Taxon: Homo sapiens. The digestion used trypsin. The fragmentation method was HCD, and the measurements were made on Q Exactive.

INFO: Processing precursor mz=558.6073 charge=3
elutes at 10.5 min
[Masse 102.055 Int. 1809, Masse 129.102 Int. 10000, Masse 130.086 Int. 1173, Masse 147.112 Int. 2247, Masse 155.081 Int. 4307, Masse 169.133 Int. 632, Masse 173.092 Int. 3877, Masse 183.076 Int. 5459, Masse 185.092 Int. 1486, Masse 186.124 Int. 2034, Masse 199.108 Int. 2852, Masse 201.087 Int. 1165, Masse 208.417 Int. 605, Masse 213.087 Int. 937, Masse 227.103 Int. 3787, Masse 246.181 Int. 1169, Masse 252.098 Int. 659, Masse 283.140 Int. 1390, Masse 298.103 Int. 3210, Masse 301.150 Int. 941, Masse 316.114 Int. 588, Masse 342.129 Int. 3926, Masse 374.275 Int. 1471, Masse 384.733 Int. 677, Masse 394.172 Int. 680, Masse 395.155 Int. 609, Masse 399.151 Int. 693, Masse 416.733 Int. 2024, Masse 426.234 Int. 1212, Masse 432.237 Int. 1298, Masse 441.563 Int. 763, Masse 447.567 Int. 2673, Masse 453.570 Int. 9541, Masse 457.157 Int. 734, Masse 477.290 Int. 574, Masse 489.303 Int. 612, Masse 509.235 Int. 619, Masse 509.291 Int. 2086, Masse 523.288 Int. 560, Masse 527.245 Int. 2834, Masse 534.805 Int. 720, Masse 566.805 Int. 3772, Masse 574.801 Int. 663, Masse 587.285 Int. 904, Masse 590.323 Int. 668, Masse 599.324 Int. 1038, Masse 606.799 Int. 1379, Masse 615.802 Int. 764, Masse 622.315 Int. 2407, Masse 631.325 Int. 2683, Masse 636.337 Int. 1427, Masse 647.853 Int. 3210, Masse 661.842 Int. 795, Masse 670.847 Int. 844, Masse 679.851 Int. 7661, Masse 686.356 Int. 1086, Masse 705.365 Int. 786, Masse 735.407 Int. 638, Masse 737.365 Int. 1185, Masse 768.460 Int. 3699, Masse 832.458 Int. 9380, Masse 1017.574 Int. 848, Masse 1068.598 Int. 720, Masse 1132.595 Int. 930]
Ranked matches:
- EADPEDGKPVM[+15.9949]DKVK	confident
Chemical formula: C70H116N18O27S
Calculated mass: 1672.7978 Da
Precursor mass error: +1.4 ppm
Matched intensity: 85%
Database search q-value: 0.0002
From protein: Calpastatin (CAST, P20810)
Position in protein: 445-459
Order not shown by the fragments: E1-A2, G7-K8
Peak assignments:
147.112: y1
246.181: y2
374.275: y3
489.303: y4
636.337: y5
735.407: y6
832.458: y7
416.733: y7^2
1017.574: y9
509.291: y9^2
1132.595: y10
566.805: y10^2
631.325: y11^2
679.851: y12^2
453.570: y12^3
737.365: y13^2
201.087: b2
316.114: b3
129.102: y1-H2O
130.086: y1-NH3
768.460: y7-CH4SO
384.733: y7-CH4SO^2
477.290: y9-CH4SO^2
1068.598: y10-CH4SO
534.805: y10-CH4SO^2
599.324: y11-CH4SO^2
622.315: y11-H2O^2
647.853: y12-CH4SO^2
670.847: y12-H2O^2
705.365: y13-CH4SO^2
183.076: b2-H2O
298.103: b3-H2O
395.155: b4-H2O
102.055: a1
173.092: a2
185.092: internal DP-CO
186.124: internal GK
199.108: internal PE-CO
213.087: internal DP
227.103: internal PE
301.150: internal DGK
342.129: internal DPE
399.151: internal PEDG
457.157: internal DPED
527.245: internal PEDGK
587.285: internal PVM[+15.9949]DK
686.356: internal PVM[+15.9949]DKV